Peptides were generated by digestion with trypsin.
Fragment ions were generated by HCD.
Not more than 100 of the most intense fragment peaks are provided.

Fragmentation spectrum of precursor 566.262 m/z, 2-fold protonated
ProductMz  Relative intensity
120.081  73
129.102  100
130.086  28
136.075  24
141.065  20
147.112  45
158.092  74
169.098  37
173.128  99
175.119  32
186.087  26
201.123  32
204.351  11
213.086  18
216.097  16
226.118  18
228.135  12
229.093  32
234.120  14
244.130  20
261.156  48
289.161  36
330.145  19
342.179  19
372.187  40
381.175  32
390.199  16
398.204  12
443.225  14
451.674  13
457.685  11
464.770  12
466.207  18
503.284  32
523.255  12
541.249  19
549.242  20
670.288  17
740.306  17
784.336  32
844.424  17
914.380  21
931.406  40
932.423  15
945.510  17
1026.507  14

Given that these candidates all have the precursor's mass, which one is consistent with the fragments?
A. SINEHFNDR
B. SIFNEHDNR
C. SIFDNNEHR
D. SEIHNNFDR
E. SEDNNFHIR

(B)
Matched b and y ion counts: 4 for A, 8 for B, 5 for C, 2 for D and 1 for E.

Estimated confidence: almost certain
Fragment matches:
  120.081 immonium F
  158.092 y1-17
  173.128 a2
  175.119 y1
  201.123 b2
  289.161 y2
  457.685 y7-17^2
  466.207 y7^2
  541.249 y4
  670.288 y5
  784.336 y6
  914.380 y7-17
  931.406 y7